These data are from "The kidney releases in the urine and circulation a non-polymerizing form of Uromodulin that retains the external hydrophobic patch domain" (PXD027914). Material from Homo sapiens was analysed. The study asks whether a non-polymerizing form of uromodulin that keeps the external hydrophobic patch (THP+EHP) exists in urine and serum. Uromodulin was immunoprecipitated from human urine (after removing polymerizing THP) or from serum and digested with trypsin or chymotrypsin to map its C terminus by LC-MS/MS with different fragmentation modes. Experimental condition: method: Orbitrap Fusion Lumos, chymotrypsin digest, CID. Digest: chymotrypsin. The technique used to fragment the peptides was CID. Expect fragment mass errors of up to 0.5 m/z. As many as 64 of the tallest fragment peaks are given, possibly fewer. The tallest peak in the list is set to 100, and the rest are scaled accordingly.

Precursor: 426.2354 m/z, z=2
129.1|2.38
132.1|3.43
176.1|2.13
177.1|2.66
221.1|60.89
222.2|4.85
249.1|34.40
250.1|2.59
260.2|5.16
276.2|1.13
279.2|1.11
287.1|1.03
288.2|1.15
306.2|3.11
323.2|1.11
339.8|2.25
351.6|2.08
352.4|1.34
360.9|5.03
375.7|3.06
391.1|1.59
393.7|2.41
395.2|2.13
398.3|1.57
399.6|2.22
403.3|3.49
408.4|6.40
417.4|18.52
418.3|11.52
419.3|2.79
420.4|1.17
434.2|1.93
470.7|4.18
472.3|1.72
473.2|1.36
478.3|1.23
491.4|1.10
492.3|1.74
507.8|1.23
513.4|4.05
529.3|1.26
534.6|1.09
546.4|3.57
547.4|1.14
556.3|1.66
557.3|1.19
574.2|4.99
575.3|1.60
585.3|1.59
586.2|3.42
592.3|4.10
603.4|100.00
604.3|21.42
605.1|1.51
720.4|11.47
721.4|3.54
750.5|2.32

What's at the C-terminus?
Leucine or isoleucine, i.e. L/I.

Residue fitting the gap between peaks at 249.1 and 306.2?
Gap of 57.1 observed, consistent with residue mass 57.0 for glycine (G).

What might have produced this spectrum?
TFGKGTQL (prob. 98%)

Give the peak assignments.
132.1 y1
221.1 a2
249.1 b2
260.2 y2
306.2 b3
375.7 y7²⁺
417.4 precursor-H2O²⁺
418.3 y4
419.3 y4 M+1
546.4 y5
547.4 y5 M+1
574.2 b6-H2O
592.3 b6
603.4 y6
604.3 y6 M+1
720.4 b7
721.4 b7 M+1
750.5 y7

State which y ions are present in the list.
y1, y2, y4, y5, y6 and y7.

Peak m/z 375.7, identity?
What appears at m/z 375.7 is y7²⁺, namely the last 7 residues (FGKGTQL), charge 2+.

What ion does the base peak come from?
The peak at m/z 603.4 comes from y6, that is, the last 6 residues (GKGTQL), charge 1+.

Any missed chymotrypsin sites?
Total missed: 1 (after F2).